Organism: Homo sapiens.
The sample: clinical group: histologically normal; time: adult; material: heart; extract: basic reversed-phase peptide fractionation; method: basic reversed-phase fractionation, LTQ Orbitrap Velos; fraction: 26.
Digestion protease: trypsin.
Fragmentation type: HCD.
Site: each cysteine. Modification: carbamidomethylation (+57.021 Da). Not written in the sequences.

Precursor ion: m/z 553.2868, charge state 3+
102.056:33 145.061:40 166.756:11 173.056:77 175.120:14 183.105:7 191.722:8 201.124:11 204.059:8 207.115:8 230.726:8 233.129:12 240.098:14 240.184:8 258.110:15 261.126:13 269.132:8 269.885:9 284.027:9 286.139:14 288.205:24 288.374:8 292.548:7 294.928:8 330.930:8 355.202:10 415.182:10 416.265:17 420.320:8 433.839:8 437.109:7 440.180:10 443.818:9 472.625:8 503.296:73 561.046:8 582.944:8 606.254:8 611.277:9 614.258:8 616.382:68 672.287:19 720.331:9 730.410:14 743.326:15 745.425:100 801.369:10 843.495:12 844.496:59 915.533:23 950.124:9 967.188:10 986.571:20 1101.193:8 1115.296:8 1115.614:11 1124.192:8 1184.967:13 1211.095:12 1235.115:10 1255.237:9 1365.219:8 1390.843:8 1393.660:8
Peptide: [Carbamyl]-EIEQEAAVELSQLR
Estimated confidence: almost certain
Mods: carbamylation on the N-terminus
Bonds covered: 13 of 13
Protein match: Cytochrome b-c1 complex subunit Rieske, mitochondrial (UQCRFS1, P47985)
Residues: 183-196
Organism: Homo sapiens
Fragment ions: 745.425 y6, 173.056 b1, 503.296 y4, 616.382 y5, 844.496 y7, 145.061 a1, 102.056 imm. E, 288.205 y2, 915.533 y8, 986.571 y9, 672.287 b5, 416.265 y3, 743.326 b6, 258.110 int. EQ, 286.139 b2, 175.120 y1, 240.098 int. EQ-H2O, 1115.614 y10, 201.124 int. LS, 415.182 b3